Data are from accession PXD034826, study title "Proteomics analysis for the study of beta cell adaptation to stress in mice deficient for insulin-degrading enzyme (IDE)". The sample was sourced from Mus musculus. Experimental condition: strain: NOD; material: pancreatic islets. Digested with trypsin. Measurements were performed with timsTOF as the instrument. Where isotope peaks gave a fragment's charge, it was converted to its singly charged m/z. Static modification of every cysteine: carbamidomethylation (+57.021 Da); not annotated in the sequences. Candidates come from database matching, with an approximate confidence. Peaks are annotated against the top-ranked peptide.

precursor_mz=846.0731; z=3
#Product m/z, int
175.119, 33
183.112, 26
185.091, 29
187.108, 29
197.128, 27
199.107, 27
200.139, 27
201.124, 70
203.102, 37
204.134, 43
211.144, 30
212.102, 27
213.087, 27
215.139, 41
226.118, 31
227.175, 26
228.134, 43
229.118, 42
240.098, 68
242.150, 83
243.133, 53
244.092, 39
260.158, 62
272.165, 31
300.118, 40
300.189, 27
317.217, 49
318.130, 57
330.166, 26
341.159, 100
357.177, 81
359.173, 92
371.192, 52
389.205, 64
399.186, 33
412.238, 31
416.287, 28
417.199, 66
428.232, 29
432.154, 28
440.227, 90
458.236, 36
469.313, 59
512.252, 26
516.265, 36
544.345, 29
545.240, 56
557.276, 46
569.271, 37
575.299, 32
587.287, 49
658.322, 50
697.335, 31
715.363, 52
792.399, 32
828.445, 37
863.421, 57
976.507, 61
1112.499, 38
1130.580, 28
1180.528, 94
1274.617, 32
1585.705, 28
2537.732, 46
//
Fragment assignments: nothing assigned
Match: unknown
Observed mass: 2535.197 Da